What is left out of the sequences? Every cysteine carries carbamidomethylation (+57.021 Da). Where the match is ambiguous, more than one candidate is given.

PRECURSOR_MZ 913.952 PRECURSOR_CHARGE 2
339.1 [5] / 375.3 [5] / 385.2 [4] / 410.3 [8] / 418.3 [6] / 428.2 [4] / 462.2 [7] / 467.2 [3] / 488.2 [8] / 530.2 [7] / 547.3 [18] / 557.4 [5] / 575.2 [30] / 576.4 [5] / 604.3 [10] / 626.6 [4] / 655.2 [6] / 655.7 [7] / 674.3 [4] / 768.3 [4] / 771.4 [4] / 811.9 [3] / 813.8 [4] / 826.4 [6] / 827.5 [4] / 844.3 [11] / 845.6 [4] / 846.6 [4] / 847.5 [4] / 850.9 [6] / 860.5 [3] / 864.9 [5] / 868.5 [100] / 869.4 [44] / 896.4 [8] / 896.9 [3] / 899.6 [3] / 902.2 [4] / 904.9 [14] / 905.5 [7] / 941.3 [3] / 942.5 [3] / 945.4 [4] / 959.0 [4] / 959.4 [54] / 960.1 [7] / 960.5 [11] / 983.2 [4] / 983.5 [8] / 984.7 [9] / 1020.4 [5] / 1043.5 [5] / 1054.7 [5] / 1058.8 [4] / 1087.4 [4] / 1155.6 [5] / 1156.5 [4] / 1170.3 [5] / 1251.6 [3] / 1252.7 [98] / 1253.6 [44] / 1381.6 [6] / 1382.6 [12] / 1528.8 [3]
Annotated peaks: y3 375.3 | a5 418.3 | b5-18 428.2 | y4 488.2 | a6 547.3 | b6-18 557.4 | b6 575.2 | b6 M+1 576.4 | y5 674.3 | y6 771.4 | b9-18 826.4 | b9-18 M+1 827.5 | b9 844.3 | y7 868.5 | y7 M+1 869.4 | p-18(2+) 904.9 | b10-18 941.3 | b10 959.4 | y8 983.5 | y10 1155.6 | y10 M+1 1156.5 | y11 1252.7 | y11 M+1 1253.6 | y12 1381.6 | y13 1528.8
Peptide call: IGGAFEPTADPPWLAER - firm, 99%
Monoisotopic mass: 1825.8999 Da
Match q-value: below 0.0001
Protein's organism: Prymnesium parvum
Observed mass: 1825.889 Da

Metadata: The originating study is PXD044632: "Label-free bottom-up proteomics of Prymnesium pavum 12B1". The sample under study is from Prymnesium parvum. Experimental condition: strain: 12B1; material: lyophilized cell pellet; extract: tryptic peptides (urea/SDS lysate). Enzyme used for proteolysis: trypsin. Which instrument and fragmentation? Orbitrap Fusion and CID. MS2 resolution: low (0.5 m/z tolerance).